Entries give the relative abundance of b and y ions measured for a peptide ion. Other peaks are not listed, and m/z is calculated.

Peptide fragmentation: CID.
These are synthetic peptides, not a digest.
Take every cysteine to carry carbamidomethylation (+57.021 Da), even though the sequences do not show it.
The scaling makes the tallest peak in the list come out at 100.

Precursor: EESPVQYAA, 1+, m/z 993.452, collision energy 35
346.124 2 b3
452.214 10 y4
542.246 3 b5
648.335 41 y6
670.304 21 b6
735.367 29 y7
833.368 87 b7
904.405 100 b8

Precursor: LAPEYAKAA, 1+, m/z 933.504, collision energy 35
289.187 2 y3
360.224 2 y4
523.287 7 y5
574.287 10 b5
645.324 40 b6
749.383 54 y7
773.419 22 b7
820.420 2 y8
844.456 100 b8

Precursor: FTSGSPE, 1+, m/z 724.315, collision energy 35
245.113 61 y2
249.123 2 b2
332.145 7 y3
336.155 1 b3
389.167 3 y4
476.199 17 y5
480.209 100 b5
577.262 7 b6

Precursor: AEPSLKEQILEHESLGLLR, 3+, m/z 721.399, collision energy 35
286.200 1 y5²⁺
288.203 6 y2
298.140 4 b3
329.716 2 y6²⁺
378.200 3 b7²⁺
401.287 7 y3
442.230 5 b8²⁺
458.309 37 y4
462.767 50 y8²⁺
498.256 8 b5
527.288 7 y9²⁺
555.314 15 b10²⁺
571.393 25 y5
583.830 26 y10²⁺
619.835 5 b11²⁺
626.351 16 b6
640.372 20 y11²⁺
658.425 100 y6
688.364 31 b12²⁺
704.401 25 y12²⁺
752.886 43 b13²⁺
755.393 13 b7
768.923 27 y13²⁺
787.467 81 y7
796.402 18 b14²⁺
832.970 3 y14²⁺
852.944 16 b15²⁺
881.455 7 b16²⁺
883.452 28 b8
889.512 1 y15²⁺
924.526 81 y8
933.028 3 y16²⁺
937.997 25 b17²⁺
981.555 3 y17²⁺
994.539 17 b18²⁺
996.536 31 b9
1046.076 3 y18²⁺
1053.569 55 y9
1109.620 15 b10
1166.653 43 y10
1238.663 25 b11
1279.737 8 y11
1407.795 4 y12
1536.838 2 y13

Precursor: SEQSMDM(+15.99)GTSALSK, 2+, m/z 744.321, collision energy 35
217.082 3 b2
234.145 17 y2
345.140 10 b3
347.229 22 y3
418.266 12 y4
432.173 10 b4
463.218 2 y9²⁺
505.298 36 y5
528.739 7 y10²⁺
563.213 16 b5
572.255 3 y11²⁺
606.346 9 y6
636.284 100 y12²⁺
663.367 40 y7
678.240 17 b6
700.805 9 y13²⁺
810.403 33 y8
825.275 14 b7
882.297 3 b8
925.430 98 y9
983.344 14 b9
1056.470 33 y10
1070.376 5 b10
1141.414 16 b11
1143.502 74 y11
1254.498 38 b12
1271.561 5 y12
1341.530 10 b13

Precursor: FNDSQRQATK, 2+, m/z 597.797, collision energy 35
248.160 15 y2
262.119 17 b2
319.198 17 y3
366.212 4 y6²⁺
377.146 23 b3
409.728 100 y7²⁺
438.702 8 b7²⁺
447.256 10 y4
464.178 8 b4
467.241 69 y8²⁺
474.220 6 b8²⁺
524.744 56 b9²⁺
592.236 4 b5
603.357 4 y5
731.416 6 y6
748.337 17 b6
818.448 56 y7
876.396 17 b7
933.475 46 y8
947.433 81 b8
1047.518 4 y9
1048.481 50 b9

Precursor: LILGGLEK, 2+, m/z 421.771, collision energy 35
227.175 34 b2
308.687 2 y6²⁺
340.259 7 b3
397.281 1 b4
446.261 2 y4
503.282 14 y5
616.366 100 y6
696.429 1 b7
729.451 2 y7

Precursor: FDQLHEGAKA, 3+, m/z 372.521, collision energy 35
218.150 2 y2
263.103 15 b2
306.659 8 y6²⁺
321.156 7 b5²⁺
346.208 5 y4
363.201 15 y7²⁺
385.677 1 b6²⁺
391.161 2 b3
427.230 30 y8²⁺
449.706 1 b8²⁺
475.251 11 y5
484.743 100 y9²⁺
504.245 1 b4
513.754 2 b9²⁺
612.310 3 y6
725.394 1 y7

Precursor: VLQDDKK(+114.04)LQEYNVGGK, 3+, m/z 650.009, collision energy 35
204.134 1 y2
213.160 7 b2
261.156 17 y3
341.218 5 b3
360.224 4 y4
447.719 3 y8²⁺
456.245 12 b4
471.256 10 b7²⁺
474.267 5 y5
504.261 8 y9²⁺
527.798 15 b8²⁺
571.272 8 b5
591.828 14 b9²⁺
625.330 10 y10²⁺
637.330 27 y6
689.378 7 y11²⁺
699.367 4 b6
737.880 4 b11²⁺
746.891 20 y12²⁺
766.373 20 y7
794.902 7 b12²⁺
804.405 34 y13²⁺
844.436 5 b13²⁺
868.434 100 y14²⁺
872.947 4 b14²⁺
894.432 14 y8
901.458 5 b15²⁺
924.976 11 y15²⁺
941.505 3 b7
1007.516 3 y9
1054.589 5 b8

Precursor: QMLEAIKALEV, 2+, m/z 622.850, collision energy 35
247.129 8 y2
260.106 4 b2
372.237 2 y7²⁺
373.190 8 b3
431.250 4 y4
436.758 4 y8²⁺
443.247 6 b8²⁺
493.300 4 y9²⁺
499.789 10 b9²⁺
502.233 4 b4
559.345 31 y5
564.310 100 b10²⁺
573.270 16 b5
672.429 12 y6
686.354 29 b6
743.466 12 y7
872.509 14 y8
885.486 6 b8
985.593 12 y9
998.570 14 b9
1127.613 10 b10

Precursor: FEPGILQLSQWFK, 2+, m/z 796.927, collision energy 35
480.261 2 y3
544.277 2 b5
608.319 1 y4
657.361 2 b6
658.872 100 y11²⁺
695.351 3 y5
785.419 1 b7
808.435 2 y6
898.503 2 b8
936.494 3 y7
1049.578 6 y8
1316.736 4 y11
1446.742 1 b12

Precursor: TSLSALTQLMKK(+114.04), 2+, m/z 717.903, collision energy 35
261.156 37 y1
302.171 2 b3
389.203 63 b4
431.744 2 y6²⁺
460.240 9 b5
488.286 4 y7²⁺
520.291 63 y3
523.805 1 y8²⁺
567.321 27 y9²⁺
573.324 13 b6
587.829 4 b11²⁺
623.863 27 y10²⁺
633.375 57 y4
667.379 11 y11²⁺
674.372 12 b7
761.434 29 y5
802.430 10 b8
862.482 100 y6
915.515 27 b9
975.566 49 y7
1046.603 40 y8
1133.635 28 y9
1174.650 19 b11
1246.719 3 y10